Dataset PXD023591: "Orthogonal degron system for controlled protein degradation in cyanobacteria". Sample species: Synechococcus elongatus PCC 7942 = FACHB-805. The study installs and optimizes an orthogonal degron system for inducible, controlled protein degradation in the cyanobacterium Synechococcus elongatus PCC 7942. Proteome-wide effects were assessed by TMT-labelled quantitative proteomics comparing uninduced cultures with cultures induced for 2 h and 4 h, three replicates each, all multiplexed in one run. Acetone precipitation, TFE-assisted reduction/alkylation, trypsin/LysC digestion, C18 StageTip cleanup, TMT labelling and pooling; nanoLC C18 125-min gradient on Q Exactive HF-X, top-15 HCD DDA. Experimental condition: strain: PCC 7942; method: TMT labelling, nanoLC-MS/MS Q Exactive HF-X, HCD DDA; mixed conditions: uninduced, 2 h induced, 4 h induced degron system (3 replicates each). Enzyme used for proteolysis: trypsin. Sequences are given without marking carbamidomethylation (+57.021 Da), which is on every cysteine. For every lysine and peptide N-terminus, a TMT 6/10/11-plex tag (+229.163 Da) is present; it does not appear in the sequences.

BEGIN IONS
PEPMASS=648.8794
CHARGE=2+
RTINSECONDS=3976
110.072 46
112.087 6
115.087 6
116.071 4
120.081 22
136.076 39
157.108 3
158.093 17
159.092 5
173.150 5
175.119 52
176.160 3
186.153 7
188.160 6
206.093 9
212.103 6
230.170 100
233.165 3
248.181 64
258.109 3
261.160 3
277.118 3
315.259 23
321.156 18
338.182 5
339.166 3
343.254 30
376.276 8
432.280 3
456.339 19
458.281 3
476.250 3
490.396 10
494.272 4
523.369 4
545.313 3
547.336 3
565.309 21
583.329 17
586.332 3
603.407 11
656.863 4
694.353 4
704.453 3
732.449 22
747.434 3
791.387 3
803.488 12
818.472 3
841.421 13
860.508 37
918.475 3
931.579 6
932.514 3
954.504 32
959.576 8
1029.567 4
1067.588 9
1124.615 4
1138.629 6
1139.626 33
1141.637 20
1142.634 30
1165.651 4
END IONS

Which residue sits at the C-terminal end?
R (arginine).

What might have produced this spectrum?
1) ILFEAGVYR | 99%

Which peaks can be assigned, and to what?
175.119 y1 +R | 338.182 y2 +Y | 494.272 y4 +GV | 565.309 y5 +A | 694.353 y6 +E | 841.421 y7 +F | 954.504 y8 +L | 343.254 b1 +I | 456.339 b2 +L | 603.407 b3 +F | 732.449 b4 +E | 803.488 b5 +A | 860.508 b6 +G | 959.576 b7 +V | 157.108 y1-H2O | 158.093 y1-NH3 | 321.156 y2-NH3 | 339.166 y6-NH3++ | 315.259 a1 | 704.453 a4 | 931.579 a7 | 233.165 int. LF-CO | 258.109 int. EAG | 261.160 int. LF | 277.118 int. FE | 112.087 imm. R-NH3 | 120.081 imm. F | 136.076 imm. Y | 230.170 intact tag

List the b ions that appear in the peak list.
b1, b2, b3, b4, b5, b6 and b7.

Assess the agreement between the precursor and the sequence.
By calculation the m/z is 648.8793, which means an error of +0.1 ppm.

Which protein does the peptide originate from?
Zn-dependent hydrolase (Synpcc7942_0399, Q31R88), residues 98 to 106.

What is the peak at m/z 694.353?
The peak at m/z 694.353 is assigned to y6, which represents the last 6 residues (EAGVYR), charge 1+.